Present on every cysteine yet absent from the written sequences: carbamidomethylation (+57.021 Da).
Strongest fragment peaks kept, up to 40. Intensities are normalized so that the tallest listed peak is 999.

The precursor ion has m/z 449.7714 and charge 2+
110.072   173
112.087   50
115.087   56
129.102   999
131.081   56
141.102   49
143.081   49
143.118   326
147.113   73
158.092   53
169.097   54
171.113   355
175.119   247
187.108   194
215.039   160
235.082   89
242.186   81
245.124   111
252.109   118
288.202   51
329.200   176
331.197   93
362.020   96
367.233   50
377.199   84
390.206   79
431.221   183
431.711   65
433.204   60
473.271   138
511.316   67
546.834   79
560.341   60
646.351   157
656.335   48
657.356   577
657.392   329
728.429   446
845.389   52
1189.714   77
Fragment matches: y1 at 147.11 | y3 at 331.20 | y5 at 560.34 | y6 at 657.39 | y6 2+ at 329.20 | y7 at 728.43 | b2 at 171.11 | y1-H2O at 129.10 | a2 at 143.12
Best candidate: AVAPTKPSK
ID confidence: 0.99
Mods: none; Chemical formula: C40H71N11O12; Mass error: -0.1 ppm; Bond coverage: 5 of 8; Organism: Homo sapiens; Neutral mass: 897.528 Da; Stretches of unproven order: A1-V2, T5-K6, P7-S8

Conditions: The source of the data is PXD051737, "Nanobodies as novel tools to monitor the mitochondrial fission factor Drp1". Sampled organism(s): Homo sapiens. Digestion enzyme: trypsin. These spectra were measured on Q Exactive HF. Where isotope peaks gave a fragment's charge, it was converted to its singly charged m/z.